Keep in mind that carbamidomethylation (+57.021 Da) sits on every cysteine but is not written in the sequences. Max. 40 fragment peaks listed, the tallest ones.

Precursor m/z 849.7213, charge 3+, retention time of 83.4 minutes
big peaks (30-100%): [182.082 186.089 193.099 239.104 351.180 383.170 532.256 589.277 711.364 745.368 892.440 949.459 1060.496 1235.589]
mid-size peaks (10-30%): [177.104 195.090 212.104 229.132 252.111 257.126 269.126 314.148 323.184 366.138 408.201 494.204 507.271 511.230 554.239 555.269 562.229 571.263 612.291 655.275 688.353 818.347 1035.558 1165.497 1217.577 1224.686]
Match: GGAAGSQGSYGSQGFGTQGFGVGHGVGY (confidence 0.90)
Modified residues: none; Formula: C110H155N33O38; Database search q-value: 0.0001; Observed mass: 2546.142 Da; Order not fixed by the main ion series: G1-A3, S6-G14, G16-Q18, H24-V26
Fragment annotation:
- 182.082: y1+
- 239.104: y2+
- 532.256: y5+
- 589.277: y6+
- 688.353: y7+
- 745.368: y8+
- 892.440: y9+
- 949.459: y10+
- 1235.589: y13+
- 186.089: b3+
- 257.126: b4+
- 314.148: b5+
- 1165.497: b14+
- 1060.496: y11-NH3+
- 1217.577: y13-H2O+
- 383.170: b6-H2O+
- 511.230: b7-H2O+
- 818.347: b10-H2O+
- 229.132: a4+
- 195.090: internal GH
- 252.111: internal GHG
- 351.180: internal GVGH

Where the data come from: The study covers Ixodes scapularis and Oryctolagus cuniculus. Recorded for this sample: extract: urea protein extract, trypsin digest. Cleaved with trypsin. MS/MS acquired on Q Exactive HF.